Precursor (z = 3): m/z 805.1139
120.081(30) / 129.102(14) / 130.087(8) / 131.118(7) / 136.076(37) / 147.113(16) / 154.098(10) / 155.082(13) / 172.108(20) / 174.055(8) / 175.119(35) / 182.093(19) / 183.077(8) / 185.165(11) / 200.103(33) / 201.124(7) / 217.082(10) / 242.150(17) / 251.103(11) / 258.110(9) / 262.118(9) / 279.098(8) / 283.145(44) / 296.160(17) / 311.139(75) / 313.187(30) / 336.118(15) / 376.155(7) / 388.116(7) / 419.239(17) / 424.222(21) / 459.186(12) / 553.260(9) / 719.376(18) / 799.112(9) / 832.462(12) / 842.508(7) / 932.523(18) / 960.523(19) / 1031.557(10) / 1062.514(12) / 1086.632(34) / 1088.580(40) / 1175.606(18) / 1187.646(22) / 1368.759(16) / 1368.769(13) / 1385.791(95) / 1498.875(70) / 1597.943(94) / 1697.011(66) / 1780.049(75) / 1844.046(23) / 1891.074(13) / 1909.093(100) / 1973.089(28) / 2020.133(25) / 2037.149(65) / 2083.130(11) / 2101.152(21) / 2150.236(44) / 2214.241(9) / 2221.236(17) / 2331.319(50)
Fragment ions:
120.081,immonium F
172.108,a2
175.119,y1
182.093,b2-H2O
183.077,b2-NH3
200.103,b2
201.124,internal-SL
242.150,internal-LQ
258.110,internal-QE
296.160,b3-NH3
313.187,b3
376.155,internal-EM[+15.9949]V
424.222,b4-NH3
553.260,b5-NH3
799.112,prec-H2O^3
932.523,y8
1368.759,y12-NH3
1385.791,y12
1498.875,y13
1597.943,y14
1697.011,y15
1780.049,y16-CH4SO
1844.046,y16
1909.093,y17-CH4SO
1973.089,y17
2037.149,y18-CH4SO
2083.130,y18-H2O
2101.152,y18
2150.236,y19-CH4SO
2214.241,y19
Candidate: QALQEM[+15.9949]VVLPSLRPELFTGLR
Estimated probability: 0.99
Theoretical neutral mass: 2412.3199 Da
Precursor mass error: -0.0 ppm
Bond coverage: 10 of 20
Stretches of unproven order: Q1-A2, P10-R13, P14-L20

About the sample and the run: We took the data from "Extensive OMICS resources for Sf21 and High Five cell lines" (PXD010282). The study covers Spodoptera frugiperda and Trichoplusia ni. Conditions of this sample: strain: Sf21; material: cells; extract: tryptic peptides, high pH reversed-phase prefractionated; method: MaxQuant Andromeda peak list, HCD FTMS. Protease: trypsin. Peaks come from MaxQuant's processed lists, in which most multiply charged fragments are given as 1+.